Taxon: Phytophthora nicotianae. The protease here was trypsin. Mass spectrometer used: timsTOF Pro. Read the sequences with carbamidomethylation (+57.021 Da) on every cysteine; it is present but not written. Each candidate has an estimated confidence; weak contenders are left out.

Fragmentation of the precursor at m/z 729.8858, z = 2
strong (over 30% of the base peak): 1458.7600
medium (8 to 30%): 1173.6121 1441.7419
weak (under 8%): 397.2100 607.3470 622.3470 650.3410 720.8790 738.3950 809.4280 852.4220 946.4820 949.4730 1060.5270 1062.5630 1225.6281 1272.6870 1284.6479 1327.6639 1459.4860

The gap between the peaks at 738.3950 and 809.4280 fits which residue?
The two peaks differ by 71.0330; this matches alanine (A), residue mass 71.0371.

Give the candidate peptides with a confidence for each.
WVLNHAMPIYSK
Estimated confidence: almost certain, 99%
Not ruled out: none

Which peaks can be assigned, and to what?
precursor 1458.7600; y10 1173.6121; y5 607.3470; b7 852.4220; y8 946.4820; y7 809.4280; y9 1060.5270; b9 1062.5630; y11 1272.6870; b5 650.3410; y6 738.3950; b8 949.4730; b10 1225.6281; y3 397.2100; precursor-H2O++ 720.8790; a5 622.3470